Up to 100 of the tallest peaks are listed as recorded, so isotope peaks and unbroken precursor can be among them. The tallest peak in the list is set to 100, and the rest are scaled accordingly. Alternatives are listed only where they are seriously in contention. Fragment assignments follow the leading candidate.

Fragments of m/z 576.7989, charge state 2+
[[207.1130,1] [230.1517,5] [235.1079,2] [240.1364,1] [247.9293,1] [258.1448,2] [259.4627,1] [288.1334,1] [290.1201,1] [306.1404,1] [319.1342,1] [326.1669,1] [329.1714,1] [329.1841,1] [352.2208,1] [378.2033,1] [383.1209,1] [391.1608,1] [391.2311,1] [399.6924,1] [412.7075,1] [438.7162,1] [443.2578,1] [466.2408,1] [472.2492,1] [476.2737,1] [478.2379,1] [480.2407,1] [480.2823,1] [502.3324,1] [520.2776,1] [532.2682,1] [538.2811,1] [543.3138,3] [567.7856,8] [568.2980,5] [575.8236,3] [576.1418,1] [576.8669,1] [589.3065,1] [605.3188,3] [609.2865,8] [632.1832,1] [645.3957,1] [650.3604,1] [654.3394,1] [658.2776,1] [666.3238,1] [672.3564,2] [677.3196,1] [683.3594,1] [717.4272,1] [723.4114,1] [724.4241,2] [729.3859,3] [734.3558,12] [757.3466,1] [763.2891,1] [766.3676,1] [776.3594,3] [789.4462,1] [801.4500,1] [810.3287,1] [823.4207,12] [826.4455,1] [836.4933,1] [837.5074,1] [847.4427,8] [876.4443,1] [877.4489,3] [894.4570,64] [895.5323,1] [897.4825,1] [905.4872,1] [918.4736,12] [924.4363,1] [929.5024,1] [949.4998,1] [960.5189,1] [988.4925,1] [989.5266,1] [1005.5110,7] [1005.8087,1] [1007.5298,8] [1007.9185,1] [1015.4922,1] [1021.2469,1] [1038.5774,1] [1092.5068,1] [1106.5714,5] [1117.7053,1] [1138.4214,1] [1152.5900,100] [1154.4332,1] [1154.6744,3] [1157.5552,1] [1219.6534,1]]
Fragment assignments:
734.36 → y5
918.47 → y7
847.44 → y6
567.79 → precursor-18(2+)
1005.51 → y8
605.32 → y4
235.11 → b2
677.32 → b6
476.27 → y3
306.14 → b3
988.49 → y8-17
207.11 → a2
288.13 → b3-18
Candidate peptides:
* FSALEEK(hib)DK - likely
* FSALEEKDK(hib) - unlikely
The fragments leave the site open.
Source protein: Myomegalin (Pde4dip, Q80YT7); Taxon: Mus musculus; Precursor neutral mass: 1151.583 Da

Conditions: The biological material was derived from Mus musculus. Recorded for this sample: material: kidney. Proteins were proteolysed with trypsin. Measured on timsTOF Pro. Peaks come from MaxQuant's processed lists, in which most multiply charged fragments are given as 1+.